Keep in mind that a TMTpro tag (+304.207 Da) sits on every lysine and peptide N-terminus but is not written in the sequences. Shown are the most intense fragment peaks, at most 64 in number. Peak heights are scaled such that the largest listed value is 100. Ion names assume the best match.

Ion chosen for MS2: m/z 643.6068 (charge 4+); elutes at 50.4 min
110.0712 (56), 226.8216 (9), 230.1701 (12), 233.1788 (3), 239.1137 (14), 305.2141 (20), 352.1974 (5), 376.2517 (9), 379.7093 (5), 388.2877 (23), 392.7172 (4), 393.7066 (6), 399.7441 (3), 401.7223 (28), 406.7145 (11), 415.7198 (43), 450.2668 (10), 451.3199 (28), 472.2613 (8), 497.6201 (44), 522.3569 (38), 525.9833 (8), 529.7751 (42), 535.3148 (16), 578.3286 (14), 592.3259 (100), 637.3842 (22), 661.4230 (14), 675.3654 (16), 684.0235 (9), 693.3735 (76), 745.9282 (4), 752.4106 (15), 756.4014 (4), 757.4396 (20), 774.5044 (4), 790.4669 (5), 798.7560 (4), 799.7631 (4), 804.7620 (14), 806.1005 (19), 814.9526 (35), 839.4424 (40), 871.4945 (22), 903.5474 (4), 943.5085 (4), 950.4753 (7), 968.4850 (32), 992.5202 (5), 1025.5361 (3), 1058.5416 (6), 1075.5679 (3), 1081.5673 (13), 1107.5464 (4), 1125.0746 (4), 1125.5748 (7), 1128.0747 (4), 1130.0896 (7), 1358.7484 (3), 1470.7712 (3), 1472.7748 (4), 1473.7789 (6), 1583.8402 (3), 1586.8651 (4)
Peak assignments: 451.3199 [y1] | 522.3569 [y2] | 637.3842 [y3] | 752.4106 [y4] | 839.4424 [y5] | 968.4850 [y6] | 1081.5673 [y7] | 757.4396 [y8++] | 814.9526 [y9++] | 871.4945 [y10++] | 376.2517 [b1] | 592.3259 [b3] | 693.3735 [b4] | 415.7198 [b5++] | 943.5085 [b6] | 472.2613 [b6++] | 1058.5416 [b7] | 529.7751 [b7++] | 745.9282 [b8++] | 497.6201 [b8+++] | 535.3148 [b9+++] | 578.3286 [b10+++] | 1025.5361 [b13++] | 684.0235 [b13+++] | 950.4753 [y6-H2O] | 675.3654 [b4-H2O] | 406.7145 [b5-H2O++] | 239.1137 [int TH] | 352.1974 [int THL] | 661.4230 [int LDK] | 774.5044 [int LDKI] | 790.4669 [int DKIE] | 110.0712 [imm(H)] | 305.2141 [whole tag]
Putative peptide: ATDTHLDKIESDDAK
P(correct): 99%
Mods: only the fixed ones
Elemental formula: C92[13C]21H186N22[15N]6O38
Precursor mass error: -1.1 ppm
Backbone bonds with an ion: 13 of 14
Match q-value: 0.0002
Precursor neutral mass: 2570.398 Da
Stretches of unproven order: T2-D3

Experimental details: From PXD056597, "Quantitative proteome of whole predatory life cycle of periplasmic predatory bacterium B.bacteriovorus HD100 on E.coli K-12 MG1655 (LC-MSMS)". Sample species: Bdellovibrio bacteriovorus HD100. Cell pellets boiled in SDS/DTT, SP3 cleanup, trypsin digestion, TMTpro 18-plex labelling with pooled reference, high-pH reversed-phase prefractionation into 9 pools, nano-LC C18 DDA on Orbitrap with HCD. Sample conditions: strain: HD100 and K-12 MG1655; material: cell pellet; genotype: wild type; medium: Ca/HEPES buffer. The protease here was trypsin. Data were collected on Orbitrap Fusion Lumos.